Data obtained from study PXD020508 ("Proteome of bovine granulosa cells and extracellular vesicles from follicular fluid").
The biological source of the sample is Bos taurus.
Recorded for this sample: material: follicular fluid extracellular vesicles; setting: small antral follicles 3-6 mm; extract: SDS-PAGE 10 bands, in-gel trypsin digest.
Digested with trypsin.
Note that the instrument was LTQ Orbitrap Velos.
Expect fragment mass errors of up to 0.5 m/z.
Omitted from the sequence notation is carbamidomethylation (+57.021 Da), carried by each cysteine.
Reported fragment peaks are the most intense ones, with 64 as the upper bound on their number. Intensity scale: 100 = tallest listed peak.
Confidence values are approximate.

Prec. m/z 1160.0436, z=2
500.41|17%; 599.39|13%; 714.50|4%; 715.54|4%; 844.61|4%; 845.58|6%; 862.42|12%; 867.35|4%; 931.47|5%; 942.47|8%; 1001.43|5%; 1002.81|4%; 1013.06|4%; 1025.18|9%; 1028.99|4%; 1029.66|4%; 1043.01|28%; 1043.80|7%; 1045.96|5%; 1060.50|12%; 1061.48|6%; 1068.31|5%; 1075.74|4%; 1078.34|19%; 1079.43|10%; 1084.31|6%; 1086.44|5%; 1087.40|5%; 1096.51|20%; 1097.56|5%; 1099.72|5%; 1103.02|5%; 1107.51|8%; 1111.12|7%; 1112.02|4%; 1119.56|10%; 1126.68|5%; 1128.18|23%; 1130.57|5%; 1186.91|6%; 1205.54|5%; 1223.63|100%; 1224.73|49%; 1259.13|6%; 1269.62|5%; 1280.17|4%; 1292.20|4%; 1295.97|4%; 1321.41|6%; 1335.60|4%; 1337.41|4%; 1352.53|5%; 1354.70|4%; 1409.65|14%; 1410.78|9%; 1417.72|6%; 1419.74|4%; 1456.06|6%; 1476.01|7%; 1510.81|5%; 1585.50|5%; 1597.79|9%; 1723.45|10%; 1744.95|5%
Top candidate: SFPDQFSTGEPPSLDDVPEVR - very high
Modified residues: none | Theoretical neutral mass: 2318.0703 Da | Bond coverage: 12 of 20 | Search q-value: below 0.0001 | From protein: Carboxypeptidase D (CPD, E1BLR9) | Protein positions: 218-238 | Organism: Bos taurus | Precursor neutral mass: 2318.073 Da | Residues whose order the peaks leave open: S1-F2, P3-Q5, G9-E10, L14-D15, P18-R21
Annotated peaks: y4 500.41; y5 599.39; y6 714.50; y8 942.47; y9 1029.66; y10 1126.68; y11 1223.63; y13 1409.65; y14 1510.81; y15 1597.79; y16 1744.95; y19(2+) 1043.01; b10 1096.51; y11-18 1205.54; y12-17 1335.60; b10-18 1078.34; b10 M+1 1097.56; y11 M+1 1224.73; y13 M+1 1410.78